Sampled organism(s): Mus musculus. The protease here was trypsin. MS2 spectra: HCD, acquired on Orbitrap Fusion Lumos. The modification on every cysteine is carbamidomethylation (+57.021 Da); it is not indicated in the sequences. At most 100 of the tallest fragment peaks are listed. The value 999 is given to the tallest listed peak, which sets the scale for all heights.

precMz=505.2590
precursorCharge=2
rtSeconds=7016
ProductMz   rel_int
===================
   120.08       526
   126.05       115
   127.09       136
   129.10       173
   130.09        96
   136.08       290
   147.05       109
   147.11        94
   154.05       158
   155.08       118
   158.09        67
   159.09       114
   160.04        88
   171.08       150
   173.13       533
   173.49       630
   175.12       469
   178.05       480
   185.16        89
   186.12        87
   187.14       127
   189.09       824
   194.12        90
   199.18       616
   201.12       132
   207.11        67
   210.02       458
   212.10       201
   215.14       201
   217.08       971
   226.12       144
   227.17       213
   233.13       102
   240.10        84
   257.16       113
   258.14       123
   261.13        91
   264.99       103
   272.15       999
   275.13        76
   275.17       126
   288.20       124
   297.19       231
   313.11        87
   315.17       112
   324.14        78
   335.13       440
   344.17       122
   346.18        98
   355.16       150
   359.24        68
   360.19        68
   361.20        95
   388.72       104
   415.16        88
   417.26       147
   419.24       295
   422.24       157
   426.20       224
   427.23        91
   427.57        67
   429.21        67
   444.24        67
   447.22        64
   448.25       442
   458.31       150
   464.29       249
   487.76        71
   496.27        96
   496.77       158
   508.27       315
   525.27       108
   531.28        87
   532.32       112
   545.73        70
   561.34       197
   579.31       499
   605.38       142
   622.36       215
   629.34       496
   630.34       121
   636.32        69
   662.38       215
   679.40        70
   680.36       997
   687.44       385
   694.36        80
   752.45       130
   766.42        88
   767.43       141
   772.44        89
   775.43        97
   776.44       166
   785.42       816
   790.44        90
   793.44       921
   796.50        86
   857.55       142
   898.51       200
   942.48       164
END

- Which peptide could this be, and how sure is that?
  1. SELTAFWR: 99%

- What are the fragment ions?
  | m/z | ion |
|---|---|
| 120.08 | immonium F |
| 158.09 | y1-NH3 |
| 159.09 | immonium W |
| 175.12 | y1 |
| 189.09 | a2 |
| 217.08 | b2 |
| 344.17 | y2-NH3 |
| 361.20 | y2 |
| 508.27 | y3 |
| 579.31 | y4 |
| 680.36 | y5 |
| 775.43 | y6-H2O |
| 793.44 | y6 |

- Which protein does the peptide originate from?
  Guanine nucleotide exchange factor C9orf72 homolog (C9orf72, Q6DFW0), residues 334 to 341.